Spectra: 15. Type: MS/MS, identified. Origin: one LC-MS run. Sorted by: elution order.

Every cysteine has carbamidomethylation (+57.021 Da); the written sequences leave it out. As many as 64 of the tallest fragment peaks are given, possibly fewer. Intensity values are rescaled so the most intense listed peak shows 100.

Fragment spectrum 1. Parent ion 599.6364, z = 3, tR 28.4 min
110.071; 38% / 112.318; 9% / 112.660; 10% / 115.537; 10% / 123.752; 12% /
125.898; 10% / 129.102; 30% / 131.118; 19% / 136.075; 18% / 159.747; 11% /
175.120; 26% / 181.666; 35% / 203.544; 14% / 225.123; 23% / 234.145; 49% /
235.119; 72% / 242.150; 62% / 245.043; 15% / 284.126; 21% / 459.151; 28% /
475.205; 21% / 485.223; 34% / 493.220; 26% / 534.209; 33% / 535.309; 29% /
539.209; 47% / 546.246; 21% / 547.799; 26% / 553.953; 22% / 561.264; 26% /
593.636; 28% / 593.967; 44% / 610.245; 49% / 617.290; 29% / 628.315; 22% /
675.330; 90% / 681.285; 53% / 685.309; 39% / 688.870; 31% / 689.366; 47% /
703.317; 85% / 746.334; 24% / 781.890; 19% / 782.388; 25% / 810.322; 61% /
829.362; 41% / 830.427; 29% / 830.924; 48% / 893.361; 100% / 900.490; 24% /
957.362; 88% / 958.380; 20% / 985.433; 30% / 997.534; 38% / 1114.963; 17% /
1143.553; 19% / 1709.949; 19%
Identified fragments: 234.145 -> y2, 675.330 -> y7, 900.490 -> y9, 997.534 -> y10, 547.799 -> y11^2, 688.870 -> y15^2, 781.890 -> y17^2, 830.427 -> y18^2, 553.953 -> y18^3, 235.119 -> b2, 703.317 -> b8, 782.388 -> b17^2, 129.102 -> y1-H2O, 685.309 -> b8-H2O, 593.636 -> prec-H2O^3, 593.967 -> prec-NH3^3, 284.126 -> internal PGE, 110.071 -> immonium H, 689.366 -> y15^2 M+1, 830.924 -> y18^2 M+1
Candidates:
1. HPGEPAGGPPPKPTAGDSK - 90%
Precursor error: +1.1 ppm
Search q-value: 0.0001
Likely also present: IQM[+15.9949]EAAGM[+15.9949]CR/2 at m/z 599.76, with 175.120 -> y1, 242.150 -> b2, 539.209 -> y4, 610.245 -> y5, 681.285 -> y6, 810.322 -> y7, 957.362 -> y8

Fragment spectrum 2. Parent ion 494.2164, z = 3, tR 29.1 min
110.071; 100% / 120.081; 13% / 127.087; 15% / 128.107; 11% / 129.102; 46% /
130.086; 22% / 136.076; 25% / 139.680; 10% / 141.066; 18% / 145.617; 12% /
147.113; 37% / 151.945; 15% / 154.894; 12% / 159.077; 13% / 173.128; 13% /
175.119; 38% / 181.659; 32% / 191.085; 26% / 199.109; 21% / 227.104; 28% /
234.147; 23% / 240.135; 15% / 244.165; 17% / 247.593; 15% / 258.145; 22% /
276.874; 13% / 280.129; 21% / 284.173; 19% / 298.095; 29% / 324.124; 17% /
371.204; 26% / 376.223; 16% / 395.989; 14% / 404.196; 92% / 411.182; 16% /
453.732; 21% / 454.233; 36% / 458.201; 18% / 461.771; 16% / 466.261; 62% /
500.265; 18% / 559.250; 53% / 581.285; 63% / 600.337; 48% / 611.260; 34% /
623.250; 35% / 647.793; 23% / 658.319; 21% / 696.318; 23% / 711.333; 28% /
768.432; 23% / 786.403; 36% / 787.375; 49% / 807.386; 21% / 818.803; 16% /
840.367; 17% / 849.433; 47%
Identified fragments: 175.119 -> y1, 623.250 -> y5, 647.793 -> y11^2, 458.201 -> b4, 658.319 -> b6, 559.250 -> y5-CH4SO, 159.077 -> a2
Candidates:
1. ADDRISEAGM[+15.9949]EDR - 90%
Precursor error: +0.9 ppm
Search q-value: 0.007

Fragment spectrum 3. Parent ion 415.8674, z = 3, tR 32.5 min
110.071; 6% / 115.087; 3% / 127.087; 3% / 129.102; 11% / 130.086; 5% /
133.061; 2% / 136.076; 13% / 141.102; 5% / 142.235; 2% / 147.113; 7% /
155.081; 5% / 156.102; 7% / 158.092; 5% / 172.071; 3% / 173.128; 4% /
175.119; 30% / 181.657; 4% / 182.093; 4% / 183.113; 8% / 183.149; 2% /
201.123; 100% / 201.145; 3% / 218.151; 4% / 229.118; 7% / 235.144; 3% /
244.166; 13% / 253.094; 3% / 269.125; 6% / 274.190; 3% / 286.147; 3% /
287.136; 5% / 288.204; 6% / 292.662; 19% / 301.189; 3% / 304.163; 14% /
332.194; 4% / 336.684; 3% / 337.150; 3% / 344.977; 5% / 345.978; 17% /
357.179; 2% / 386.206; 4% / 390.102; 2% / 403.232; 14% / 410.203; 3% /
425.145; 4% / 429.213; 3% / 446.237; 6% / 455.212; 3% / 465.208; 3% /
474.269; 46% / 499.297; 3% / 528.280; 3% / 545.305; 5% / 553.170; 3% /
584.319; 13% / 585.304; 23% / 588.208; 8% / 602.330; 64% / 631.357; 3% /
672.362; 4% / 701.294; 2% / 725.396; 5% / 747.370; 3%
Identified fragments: 147.113 -> y1, 332.194 -> y3, 446.237 -> y4, 545.305 -> y5, 425.145 -> b4, 588.208 -> b5, 701.294 -> b6, 129.102 -> y1-H2O, 130.086 -> y1-NH3, 429.213 -> y4-NH3, 528.280 -> y5-NH3, 110.071 -> immonium H, 136.076 -> immonium Y
Candidates:
1. DGDHYIVNGQK - 90%
Precursor error: +1.4 ppm
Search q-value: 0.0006

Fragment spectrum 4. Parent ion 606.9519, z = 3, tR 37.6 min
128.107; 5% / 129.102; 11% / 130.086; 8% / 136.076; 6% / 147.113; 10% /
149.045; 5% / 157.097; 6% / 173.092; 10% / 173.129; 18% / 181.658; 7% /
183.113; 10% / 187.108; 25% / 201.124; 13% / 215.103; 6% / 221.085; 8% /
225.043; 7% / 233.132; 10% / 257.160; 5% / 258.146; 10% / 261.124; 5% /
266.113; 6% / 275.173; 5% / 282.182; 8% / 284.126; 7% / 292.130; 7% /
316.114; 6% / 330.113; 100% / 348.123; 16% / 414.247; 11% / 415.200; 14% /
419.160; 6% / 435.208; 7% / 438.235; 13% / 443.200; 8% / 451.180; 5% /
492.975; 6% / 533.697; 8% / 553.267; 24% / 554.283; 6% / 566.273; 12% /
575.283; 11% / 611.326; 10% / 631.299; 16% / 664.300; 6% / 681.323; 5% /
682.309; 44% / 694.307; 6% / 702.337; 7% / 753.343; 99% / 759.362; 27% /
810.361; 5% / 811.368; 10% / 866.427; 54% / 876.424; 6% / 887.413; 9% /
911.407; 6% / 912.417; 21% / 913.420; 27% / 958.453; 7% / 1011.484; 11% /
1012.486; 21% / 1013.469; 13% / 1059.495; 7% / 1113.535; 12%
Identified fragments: 414.247 -> y4, 631.299 -> y6, 702.337 -> y7, 759.362 -> y8, 887.413 -> y9, 958.453 -> y10, 1059.495 -> y11, 215.103 -> b2, 284.126 -> b3-H2O, 187.108 -> a2
Candidates:
1. DVSATSQATAQGAGCPAAR - 90%
Precursor error: +0.7 ppm
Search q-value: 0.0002
Likely also present: EAM[+15.9949]IAEDYQK/2 at m/z 607.28, with 147.113 -> y1, 275.173 -> y2, 348.123 -> b3, 438.235 -> y3, 682.309 -> y5, 753.343 -> y6, 866.427 -> y7, 1013.469 -> y8

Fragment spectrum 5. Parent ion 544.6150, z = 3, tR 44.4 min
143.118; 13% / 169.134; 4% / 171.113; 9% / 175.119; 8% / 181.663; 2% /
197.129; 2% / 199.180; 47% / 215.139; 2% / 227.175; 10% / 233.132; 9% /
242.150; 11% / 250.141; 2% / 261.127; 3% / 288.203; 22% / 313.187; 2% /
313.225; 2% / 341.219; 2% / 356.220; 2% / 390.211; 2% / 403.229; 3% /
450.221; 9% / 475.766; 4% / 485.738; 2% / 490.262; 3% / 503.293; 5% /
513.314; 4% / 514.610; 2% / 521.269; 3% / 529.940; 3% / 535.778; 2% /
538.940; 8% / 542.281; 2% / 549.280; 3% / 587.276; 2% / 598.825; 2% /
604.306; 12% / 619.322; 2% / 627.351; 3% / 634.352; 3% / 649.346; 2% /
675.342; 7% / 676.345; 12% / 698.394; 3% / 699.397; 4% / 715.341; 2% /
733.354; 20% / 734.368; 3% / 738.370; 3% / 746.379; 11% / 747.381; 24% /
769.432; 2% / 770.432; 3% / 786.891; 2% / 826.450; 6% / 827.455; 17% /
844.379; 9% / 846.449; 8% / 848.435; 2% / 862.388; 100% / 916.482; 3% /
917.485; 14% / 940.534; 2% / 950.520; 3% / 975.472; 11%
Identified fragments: 175.119 -> y1, 549.280 -> y4, 848.435 -> y7, 738.370 -> y13^2, 250.141 -> b4^2, 450.221 -> b8^2, 485.738 -> b9^2, 542.281 -> b10^2, 598.825 -> b11^2, 649.346 -> b12^2, 538.940 -> prec-NH3^3
Candidates:
1. REGRPSTDAILTCR - 90%
Precursor error: +1.4 ppm
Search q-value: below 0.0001
Likely also present: AVAVAGDISQR/2 at m/z 543.80, with 171.113 -> b2, 242.150 -> b3, 341.219 -> b4, 390.211 -> y3, 503.293 -> y4, 675.342 -> y6, 746.379 -> y7, 916.482 -> y9

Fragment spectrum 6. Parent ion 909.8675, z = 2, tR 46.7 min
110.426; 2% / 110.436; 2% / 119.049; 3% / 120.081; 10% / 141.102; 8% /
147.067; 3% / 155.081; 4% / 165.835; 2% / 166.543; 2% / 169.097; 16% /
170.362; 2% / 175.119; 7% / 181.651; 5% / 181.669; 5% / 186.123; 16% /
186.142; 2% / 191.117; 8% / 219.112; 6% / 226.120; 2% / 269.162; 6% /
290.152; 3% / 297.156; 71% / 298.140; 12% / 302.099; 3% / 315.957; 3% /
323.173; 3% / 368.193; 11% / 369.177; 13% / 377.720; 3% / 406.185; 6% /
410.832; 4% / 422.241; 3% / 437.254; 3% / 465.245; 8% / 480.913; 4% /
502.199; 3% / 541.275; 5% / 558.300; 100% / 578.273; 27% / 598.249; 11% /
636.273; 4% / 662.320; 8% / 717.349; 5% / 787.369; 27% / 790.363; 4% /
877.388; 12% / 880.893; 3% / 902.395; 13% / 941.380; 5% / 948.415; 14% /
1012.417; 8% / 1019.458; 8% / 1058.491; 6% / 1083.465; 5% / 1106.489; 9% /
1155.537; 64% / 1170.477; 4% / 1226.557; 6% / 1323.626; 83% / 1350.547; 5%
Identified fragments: 175.119 -> y1, 406.185 -> y3, 636.273 -> y5, 941.380 -> y8, 1012.417 -> y9, 1083.465 -> y10, 1170.477 -> y11, 219.112 -> b2, 290.152 -> b3, 877.388 -> y8-CH4SO, 948.415 -> y9-CH4SO, 1019.458 -> y10-CH4SO, 1106.489 -> y11-CH4SO, 502.199 -> b5-H2O, 191.117 -> a2, 120.081 -> immonium F
Candidates:
1. FAADDESAASM[+15.9949]ATEACR - 90%
Precursor error: +0.4 ppm
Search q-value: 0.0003

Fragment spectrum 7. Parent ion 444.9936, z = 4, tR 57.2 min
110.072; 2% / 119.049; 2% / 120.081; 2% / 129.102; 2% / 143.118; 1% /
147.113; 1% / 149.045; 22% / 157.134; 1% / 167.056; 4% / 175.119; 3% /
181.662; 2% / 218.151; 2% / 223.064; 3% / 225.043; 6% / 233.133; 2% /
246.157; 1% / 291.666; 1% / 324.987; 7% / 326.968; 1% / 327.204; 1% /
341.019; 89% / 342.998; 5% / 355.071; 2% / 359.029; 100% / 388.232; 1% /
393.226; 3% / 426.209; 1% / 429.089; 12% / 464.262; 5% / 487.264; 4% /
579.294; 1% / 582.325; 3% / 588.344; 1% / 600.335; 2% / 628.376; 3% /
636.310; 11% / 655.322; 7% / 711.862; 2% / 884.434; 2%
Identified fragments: 175.119 -> y1, 487.264 -> y4, 884.434 -> y7, 655.322 -> y11^2, 711.862 -> y12^2, 143.118 -> a2, 110.072 -> immonium H
Candidates:
1. VAALLPGRDPYHPSQR - 90%
Precursor error: +1.2 ppm
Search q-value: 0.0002
Likely also present: KLEQTVGDAFAR/3 at m/z 445.57, with 246.157 -> y2, 393.226 -> y3, 464.262 -> y4, 600.335 -> b5, 636.310 -> y6

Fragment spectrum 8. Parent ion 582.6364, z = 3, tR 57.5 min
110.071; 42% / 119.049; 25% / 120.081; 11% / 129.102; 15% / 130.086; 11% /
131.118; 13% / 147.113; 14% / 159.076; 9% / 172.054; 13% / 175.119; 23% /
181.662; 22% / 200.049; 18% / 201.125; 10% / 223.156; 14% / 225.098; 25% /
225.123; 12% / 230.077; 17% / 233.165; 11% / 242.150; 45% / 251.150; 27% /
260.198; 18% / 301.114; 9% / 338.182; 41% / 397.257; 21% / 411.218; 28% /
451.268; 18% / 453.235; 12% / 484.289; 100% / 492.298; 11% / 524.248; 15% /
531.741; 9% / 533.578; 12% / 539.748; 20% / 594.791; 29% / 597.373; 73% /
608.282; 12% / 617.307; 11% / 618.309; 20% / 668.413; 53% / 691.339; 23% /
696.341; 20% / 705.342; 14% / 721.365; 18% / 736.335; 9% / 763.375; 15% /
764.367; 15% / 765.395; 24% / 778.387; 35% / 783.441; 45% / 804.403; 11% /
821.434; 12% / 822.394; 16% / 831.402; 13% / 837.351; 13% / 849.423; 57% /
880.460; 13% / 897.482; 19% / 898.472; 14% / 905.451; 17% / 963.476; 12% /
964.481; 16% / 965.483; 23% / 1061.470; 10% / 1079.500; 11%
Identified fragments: 147.113 -> y1, 260.198 -> y2, 397.257 -> y3, 484.289 -> y4, 597.373 -> y5, 668.413 -> y6, 783.441 -> y7, 897.482 -> y8, 696.341 -> y14^2, 242.150 -> b2, 492.298 -> b4, 721.365 -> b7, 778.387 -> b8, 849.423 -> b9, 963.476 -> b10, 539.748 -> b11^2, 129.102 -> y1-H2O, 130.086 -> y1-NH3, 880.460 -> y8-NH3, 225.123 -> b2-NH3, 1061.470 -> b11-NH3, 821.434 -> a9, 201.125 -> internal IS, 223.156 -> internal LH-CO, 225.098 -> internal SH, 230.077 -> internal ND, 251.150 -> internal LH, 301.114 -> internal AND, 338.182 -> internal ISH, 451.268 -> internal ISHI, 110.071 -> immonium H
Candidates:
1. LQLHGGDGANDAISHIK - 99%
Precursor error: +1.0 ppm
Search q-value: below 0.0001

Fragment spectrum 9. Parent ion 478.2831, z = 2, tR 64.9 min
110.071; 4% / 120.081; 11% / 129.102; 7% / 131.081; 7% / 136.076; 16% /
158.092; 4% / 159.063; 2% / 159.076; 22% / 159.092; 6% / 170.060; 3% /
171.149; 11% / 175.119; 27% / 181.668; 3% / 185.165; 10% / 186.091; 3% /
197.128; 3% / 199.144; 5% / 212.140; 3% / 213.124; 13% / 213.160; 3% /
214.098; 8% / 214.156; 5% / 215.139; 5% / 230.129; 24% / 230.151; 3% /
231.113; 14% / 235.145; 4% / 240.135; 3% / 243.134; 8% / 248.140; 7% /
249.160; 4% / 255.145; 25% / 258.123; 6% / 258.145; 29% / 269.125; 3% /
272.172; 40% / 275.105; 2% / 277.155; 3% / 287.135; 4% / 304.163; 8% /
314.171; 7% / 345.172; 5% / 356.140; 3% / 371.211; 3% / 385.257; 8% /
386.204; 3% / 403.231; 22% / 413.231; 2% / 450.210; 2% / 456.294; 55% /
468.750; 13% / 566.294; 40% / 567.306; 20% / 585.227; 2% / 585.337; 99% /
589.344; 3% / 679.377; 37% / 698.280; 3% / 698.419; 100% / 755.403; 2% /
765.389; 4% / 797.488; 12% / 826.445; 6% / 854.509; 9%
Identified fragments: 175.119 -> y1, 272.172 -> y2, 385.257 -> y3, 456.294 -> y4, 585.337 -> y5, 698.419 -> y6, 797.488 -> y7, 854.509 -> y8, 159.076 -> b2, 258.145 -> b3, 158.092 -> y1-NH3, 255.145 -> y2-NH3, 240.135 -> b3-H2O, 131.081 -> a2, 230.151 -> a3, 185.165 -> internal VI-CO, 213.160 -> internal VI, 215.139 -> internal IE-CO, 243.134 -> internal IE, 314.171 -> internal IEA
Candidates:
1. TGVIEALPR - 99%
Precursor error: +1.9 ppm
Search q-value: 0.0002
Likely also present: QFLYVER/2 at m/z 477.76, with 304.163 -> y2, 403.231 -> y3, 566.294 -> y4, 679.377 -> y5, 826.445 -> y6

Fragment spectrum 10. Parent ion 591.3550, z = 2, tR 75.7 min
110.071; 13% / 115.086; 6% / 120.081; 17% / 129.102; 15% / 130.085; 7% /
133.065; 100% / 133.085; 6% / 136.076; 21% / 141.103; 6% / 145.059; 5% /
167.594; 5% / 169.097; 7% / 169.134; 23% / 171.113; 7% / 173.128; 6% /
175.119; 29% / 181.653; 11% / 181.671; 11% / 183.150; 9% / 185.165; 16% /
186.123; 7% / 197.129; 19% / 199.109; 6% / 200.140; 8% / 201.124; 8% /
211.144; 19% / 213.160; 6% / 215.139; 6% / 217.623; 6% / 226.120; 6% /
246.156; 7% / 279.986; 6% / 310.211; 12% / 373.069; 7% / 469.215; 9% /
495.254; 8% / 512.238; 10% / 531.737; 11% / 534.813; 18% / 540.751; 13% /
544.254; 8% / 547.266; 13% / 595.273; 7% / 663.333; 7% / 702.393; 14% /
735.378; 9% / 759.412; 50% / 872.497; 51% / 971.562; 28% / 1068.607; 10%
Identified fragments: 175.119 -> y1, 702.393 -> y6, 759.412 -> y7, 872.497 -> y8, 971.562 -> y9, 1068.607 -> y10, 534.813 -> y10^2, 211.144 -> b2, 310.211 -> b3, 183.150 -> a2
Candidates:
1. LPVIGNTQALR - 99%
Precursor error: +2.2 ppm
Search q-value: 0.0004

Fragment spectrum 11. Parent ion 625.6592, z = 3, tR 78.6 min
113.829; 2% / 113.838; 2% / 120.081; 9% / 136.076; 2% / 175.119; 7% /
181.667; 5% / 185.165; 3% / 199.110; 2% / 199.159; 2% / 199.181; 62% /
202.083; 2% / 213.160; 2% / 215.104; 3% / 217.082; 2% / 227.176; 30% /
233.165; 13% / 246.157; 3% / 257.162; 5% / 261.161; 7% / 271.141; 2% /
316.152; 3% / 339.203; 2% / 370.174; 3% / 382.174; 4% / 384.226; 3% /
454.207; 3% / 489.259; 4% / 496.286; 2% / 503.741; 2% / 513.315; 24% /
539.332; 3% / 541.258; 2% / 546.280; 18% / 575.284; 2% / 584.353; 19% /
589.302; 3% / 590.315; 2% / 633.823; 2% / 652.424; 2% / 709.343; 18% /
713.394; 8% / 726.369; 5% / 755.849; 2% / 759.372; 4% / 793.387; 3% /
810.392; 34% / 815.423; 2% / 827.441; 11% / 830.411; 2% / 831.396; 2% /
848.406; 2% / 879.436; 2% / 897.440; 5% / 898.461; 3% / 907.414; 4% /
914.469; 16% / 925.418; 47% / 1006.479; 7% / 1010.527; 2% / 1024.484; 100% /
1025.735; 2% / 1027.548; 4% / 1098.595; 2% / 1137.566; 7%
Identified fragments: 175.119 -> y1, 513.315 -> y4, 257.162 -> y4^2, 584.353 -> y5, 713.394 -> y6, 827.441 -> y7, 914.469 -> y8, 1027.548 -> y9, 1098.595 -> y10, 261.161 -> b2, 848.406 -> b9, 496.286 -> y4-NH3, 897.440 -> y8-NH3, 1010.527 -> y9-NH3, 759.372 -> b8-H2O, 830.411 -> b9-H2O, 233.165 -> a2, 339.203 -> internal PIQ, 120.081 -> immonium F
Candidates:
1. LFEASGATALSNEAPIQR - 99%
Precursor error: +1.3 ppm
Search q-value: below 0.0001

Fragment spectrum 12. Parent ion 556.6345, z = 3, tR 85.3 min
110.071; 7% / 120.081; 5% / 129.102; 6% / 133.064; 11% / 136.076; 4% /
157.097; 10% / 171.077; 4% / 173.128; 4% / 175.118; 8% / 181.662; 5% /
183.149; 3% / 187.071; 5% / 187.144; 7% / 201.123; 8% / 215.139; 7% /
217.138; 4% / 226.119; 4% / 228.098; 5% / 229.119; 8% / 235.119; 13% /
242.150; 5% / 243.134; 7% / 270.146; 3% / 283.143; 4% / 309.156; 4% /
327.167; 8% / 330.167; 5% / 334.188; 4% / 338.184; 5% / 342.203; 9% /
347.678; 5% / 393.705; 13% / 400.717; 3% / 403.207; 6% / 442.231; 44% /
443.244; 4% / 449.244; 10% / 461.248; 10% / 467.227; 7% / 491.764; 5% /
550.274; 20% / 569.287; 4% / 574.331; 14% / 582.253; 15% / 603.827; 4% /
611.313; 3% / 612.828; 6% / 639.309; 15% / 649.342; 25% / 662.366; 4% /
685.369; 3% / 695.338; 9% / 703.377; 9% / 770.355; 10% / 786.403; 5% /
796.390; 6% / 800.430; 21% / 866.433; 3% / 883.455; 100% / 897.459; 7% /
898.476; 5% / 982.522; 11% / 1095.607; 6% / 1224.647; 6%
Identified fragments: 175.118 -> y1, 403.207 -> y4, 550.274 -> y5, 649.342 -> y6, 786.403 -> y7, 393.705 -> y7^2, 883.455 -> y8, 442.231 -> y8^2, 982.522 -> y9, 491.764 -> y9^2, 1095.607 -> y10, 1224.647 -> y11, 612.828 -> y11^2, 662.366 -> y12^2, 157.097 -> b2, 866.433 -> y8-NH3, 603.827 -> y11-H2O^2, 226.119 -> b3-H2O, 327.167 -> b4-H2O, 129.102 -> a2, 173.128 -> internal TV-CO, 201.123 -> internal TV, 215.139 -> internal EL-CO, 229.119 -> internal VE, 235.119 -> internal PH, 243.134 -> internal EL, 330.167 -> internal TVE, 334.188 -> internal VPH, 342.203 -> internal VEL, 110.071 -> immonium H, 120.081 -> immonium F
Candidates:
1. VGSTVELVPHVFGGNR - 99%
Precursor error: +1.5 ppm
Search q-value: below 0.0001
Likely also present: MLWHAMPPELNTAR/3 at m/z 556.28, with 461.248 -> y4, 574.331 -> y5, 639.309 -> b5, 703.377 -> y6, 800.430 -> y7

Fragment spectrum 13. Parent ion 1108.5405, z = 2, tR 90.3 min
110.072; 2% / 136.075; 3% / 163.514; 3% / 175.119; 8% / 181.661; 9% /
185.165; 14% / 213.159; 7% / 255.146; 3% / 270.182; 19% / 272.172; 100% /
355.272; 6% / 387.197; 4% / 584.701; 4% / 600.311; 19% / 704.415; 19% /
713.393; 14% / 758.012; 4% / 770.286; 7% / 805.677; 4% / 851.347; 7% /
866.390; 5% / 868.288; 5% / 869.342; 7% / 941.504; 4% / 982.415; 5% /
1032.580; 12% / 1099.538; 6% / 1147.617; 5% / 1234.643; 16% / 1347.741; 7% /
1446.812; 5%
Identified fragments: 175.119 -> y1, 704.415 -> y6, 1032.580 -> y10, 1147.617 -> y11, 1234.643 -> y12, 1347.741 -> y13, 1446.812 -> y14, 770.286 -> b6, 869.342 -> b7, 982.415 -> b8, 851.347 -> b7-H2O, 1099.538 -> prec-H2O^2, 110.072 -> immonium H
Candidates:
1. EVDHCEVISDGSAIPVVSFR - 90%
Precursor error: +3.8 ppm
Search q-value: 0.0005
Likely also present: VIGLSTGSDDDDVEVIGGVDPR/2 at m/z 1108.04, with 213.159 -> b2, 270.182 -> b3, 272.172 -> y2, 387.197 -> y3, 600.311 -> y6, 713.393 -> y7, 941.504 -> y9

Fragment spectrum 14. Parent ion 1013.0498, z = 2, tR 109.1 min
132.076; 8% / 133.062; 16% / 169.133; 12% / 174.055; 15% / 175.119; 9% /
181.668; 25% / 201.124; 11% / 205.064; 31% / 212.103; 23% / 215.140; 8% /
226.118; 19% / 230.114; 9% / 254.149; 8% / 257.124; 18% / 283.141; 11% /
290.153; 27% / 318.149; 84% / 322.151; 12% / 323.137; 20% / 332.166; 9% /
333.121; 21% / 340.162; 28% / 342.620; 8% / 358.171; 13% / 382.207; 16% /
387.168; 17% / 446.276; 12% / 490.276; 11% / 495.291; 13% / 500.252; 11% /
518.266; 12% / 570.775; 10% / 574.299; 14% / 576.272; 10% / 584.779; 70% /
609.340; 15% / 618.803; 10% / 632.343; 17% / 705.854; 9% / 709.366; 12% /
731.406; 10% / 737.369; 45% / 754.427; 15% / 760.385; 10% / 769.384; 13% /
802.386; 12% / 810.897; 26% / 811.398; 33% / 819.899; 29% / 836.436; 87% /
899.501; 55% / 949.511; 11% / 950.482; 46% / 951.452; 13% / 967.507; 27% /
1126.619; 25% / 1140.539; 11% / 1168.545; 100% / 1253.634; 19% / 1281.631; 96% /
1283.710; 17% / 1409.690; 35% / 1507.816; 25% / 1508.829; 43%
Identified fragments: 446.276 -> y3, 632.343 -> y5, 731.406 -> y6, 899.501 -> y8, 1126.619 -> y10, 1507.816 -> y14, 754.427 -> y14^2, 205.064 -> b2, 318.149 -> b3, 518.266 -> b5, 254.149 -> b3-CH4SO, 500.252 -> b5-H2O, 290.153 -> a3, 283.141 -> internal PQG, 382.207 -> internal PQGV, 495.291 -> internal PQGVI, 609.340 -> internal PQGVIN, 1508.829 -> y14 M+1
Candidates:
1. M[+15.9949]GLLSPQGVINPAVADWIK - 90%
Precursor error: +4.2 ppm
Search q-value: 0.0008

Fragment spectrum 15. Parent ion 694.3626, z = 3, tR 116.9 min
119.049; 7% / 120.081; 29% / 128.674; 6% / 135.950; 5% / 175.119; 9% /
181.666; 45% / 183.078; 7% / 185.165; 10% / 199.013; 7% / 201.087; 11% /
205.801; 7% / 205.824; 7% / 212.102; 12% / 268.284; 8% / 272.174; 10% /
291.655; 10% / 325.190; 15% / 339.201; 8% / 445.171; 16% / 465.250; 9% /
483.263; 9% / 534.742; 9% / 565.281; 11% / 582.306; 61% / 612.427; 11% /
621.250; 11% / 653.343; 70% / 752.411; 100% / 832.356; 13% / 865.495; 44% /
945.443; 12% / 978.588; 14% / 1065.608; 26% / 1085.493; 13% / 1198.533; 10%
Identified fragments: 175.119 -> y1, 582.306 -> y4, 291.655 -> y4^2, 653.343 -> y5, 752.411 -> y6, 865.495 -> y7, 978.588 -> y8, 1065.608 -> y9, 201.087 -> b2, 621.250 -> b6, 832.356 -> b8, 945.443 -> b9, 565.281 -> y4-NH3, 183.078 -> b2-H2O, 445.171 -> b4-H2O, 1085.493 -> b11-H2O, 212.102 -> internal PN, 325.190 -> internal PNL, 120.081 -> immonium F
Candidates:
1. EAFDASPNLASLIVAPYFR - 99%
Precursor error: +1.5 ppm
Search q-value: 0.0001

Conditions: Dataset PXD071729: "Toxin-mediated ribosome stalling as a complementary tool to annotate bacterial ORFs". Sample source (organism): Mycobacterium tuberculosis H37Rv. Proteolysis: trypsin. Instrument for these spectra: Orbitrap Eclipse.